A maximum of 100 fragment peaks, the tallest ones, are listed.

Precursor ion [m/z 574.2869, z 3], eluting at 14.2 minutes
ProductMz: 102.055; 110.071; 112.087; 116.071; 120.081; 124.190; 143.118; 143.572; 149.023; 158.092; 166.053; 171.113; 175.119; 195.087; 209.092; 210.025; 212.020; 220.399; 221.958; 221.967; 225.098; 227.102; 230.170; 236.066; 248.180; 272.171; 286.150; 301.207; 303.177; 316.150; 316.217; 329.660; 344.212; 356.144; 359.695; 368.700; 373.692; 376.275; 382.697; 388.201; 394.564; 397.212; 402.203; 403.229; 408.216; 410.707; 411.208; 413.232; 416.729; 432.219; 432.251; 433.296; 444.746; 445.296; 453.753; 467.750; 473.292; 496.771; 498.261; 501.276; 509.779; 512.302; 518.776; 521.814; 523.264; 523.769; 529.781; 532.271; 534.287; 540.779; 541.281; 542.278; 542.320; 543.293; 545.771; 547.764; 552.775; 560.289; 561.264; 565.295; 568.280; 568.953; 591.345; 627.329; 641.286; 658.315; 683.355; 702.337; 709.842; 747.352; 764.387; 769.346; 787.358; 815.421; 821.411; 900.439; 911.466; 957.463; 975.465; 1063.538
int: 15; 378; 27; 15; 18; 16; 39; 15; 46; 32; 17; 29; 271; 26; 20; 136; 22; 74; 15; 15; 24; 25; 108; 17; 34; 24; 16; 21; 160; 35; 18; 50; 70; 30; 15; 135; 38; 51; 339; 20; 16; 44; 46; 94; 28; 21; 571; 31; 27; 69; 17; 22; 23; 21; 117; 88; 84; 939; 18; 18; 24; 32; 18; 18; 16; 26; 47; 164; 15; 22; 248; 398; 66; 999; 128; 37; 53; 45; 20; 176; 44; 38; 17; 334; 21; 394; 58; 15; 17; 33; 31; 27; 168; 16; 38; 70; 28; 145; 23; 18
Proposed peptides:
* [+229.1629]-NS[-18.0106]VDHGIEPEEQR - fair, 70%
* [+229.1629]-NSVD[-18.0106]HGIEPEEQR - speculative, 15%
From protein: Chemotaxis protein CheA (E8L03_05850, A0ABX6ND03)
Residues: 720-732
Species: Oceanidesulfovibrio marinus
Fragment assignments (best match): 102.055: Imm-E, 110.071: Imm-H, 112.087: Imm-R-17, 143.118: GI-28 internal, 158.092: y1-17, 171.113: GI internal, 175.119: y1, 195.087: HG internal, 209.092: EP-18 internal, 227.102: EP internal, 230.170: whole tag, 286.150: y2-17, 303.177: y2, 316.217: a1, 329.660: y5^2, 344.212: b1, 356.144: EPE internal, 373.692: b5-18^2, 382.697: b5^2, 402.203: b6-18^2, 411.208: b6^2, 413.232: b2, 432.219: y3, 467.750: b7^2, 512.302: b3, 523.264: b8-18^2, 532.271: b8^2, 547.764: y9^2, 561.264: y4, 568.280: precursor-18^3, 627.329: b4, 641.286: y5-17, 658.315: y5, 709.842: b11^2, 764.387: b5, 769.346: y6-18, 787.358: y6, 821.411: b6, 900.439: y7, 957.463: y8, 1063.538: b8

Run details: Taxon: Oceanidesulfovibrio marinus. Sample details: run type: fraction series; strain: CS1; material: cells. Protease: trypsin. Tandem mass spectra were obtained on Q Exactive Plus by means of HCD fragmentation.